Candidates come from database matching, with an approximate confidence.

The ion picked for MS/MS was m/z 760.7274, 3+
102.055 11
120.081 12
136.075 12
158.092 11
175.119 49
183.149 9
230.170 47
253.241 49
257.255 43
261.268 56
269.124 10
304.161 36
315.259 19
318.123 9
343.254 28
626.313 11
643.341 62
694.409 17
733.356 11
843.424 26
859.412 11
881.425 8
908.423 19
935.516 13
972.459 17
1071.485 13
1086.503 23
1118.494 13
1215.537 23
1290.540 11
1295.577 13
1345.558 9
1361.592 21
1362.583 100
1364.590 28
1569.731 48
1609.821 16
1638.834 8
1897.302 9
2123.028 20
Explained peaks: {"imm E": 102.055, "y1-NH3": 158.092, "y1": 175.119, "intact tag": 230.170, "y2": 304.161, "a1": 315.259, "b1": 343.254, "y5-NH3": 626.313, "y5": 643.341, "b4-NH3": 694.409, "y7": 843.424, "b7-NH3": 935.516, "y8": 972.459, "y9": 1086.503, "y10": 1215.537, "y14": 1569.731}
Interpretation: [TMT6plex]-LPDRPGSLENEAEPLEER, probability 0.99
Molecular formula: C94[13C]4H159N26[15N]O35
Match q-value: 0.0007
Order taken from the database: P2-R4, P5-L8, A12-E13, P14-E16

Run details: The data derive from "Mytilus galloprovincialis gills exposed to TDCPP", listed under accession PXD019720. The sample is from Mytilus galloprovincialis. Sample details: run type: fraction series; material: gills; mixed conditions: control, solvent control (acetone) and TDCPP 10 µg/L at 7 and 28 days; extract: high pH reversed-phase peptide fraction; fraction: fraction 1. enzyme=trypsin. Data were collected on LTQ Orbitrap Elite.